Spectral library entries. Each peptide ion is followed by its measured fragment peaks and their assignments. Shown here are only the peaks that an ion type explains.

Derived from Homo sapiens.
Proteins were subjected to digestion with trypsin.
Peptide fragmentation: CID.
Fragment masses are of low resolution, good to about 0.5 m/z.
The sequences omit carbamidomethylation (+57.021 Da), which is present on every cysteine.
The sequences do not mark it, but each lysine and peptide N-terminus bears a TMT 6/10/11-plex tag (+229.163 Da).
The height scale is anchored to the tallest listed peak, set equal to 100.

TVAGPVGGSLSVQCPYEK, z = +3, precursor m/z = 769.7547
376.28(28.6) = y1
383.44(9.2) = y4++
463.45(25.7) = y5++
469.38(7.8) = b9-H2O++
478.44(12.5) = b9++
501.38(7.1) = b3
505.32(12.2) = y2
526.01(34.1) = b10-H2O++
534.92(12.9) = b10++
569.50(45.5) = b11-H2O++
619.05(100.0) = b12-H2O++
628.18(10.9) = b12++
691.91(10.7) = b13++
726.43(10.7) = a6
740.02(15.8) = y11-H2O++
747.37(12.7) = y4-H2O
754.54(30.0) = b6
755.63(17.5) = b6 13C
765.44(31.5) = y4
811.51(8.7) = b7
925.40(55.9) = y5
926.35(38.0) = y5 13C
1053.43(38.6) = y6
1054.47(28.6) = y6 13C
1068.59(15.6) = b10
1137.58(7.4) = b11-H2O
1155.57(8.6) = b11
1254.64(11.5) = b12
1382.74(9.8) = b13
1383.76(8.9) = b13 13C
How sure: 0.99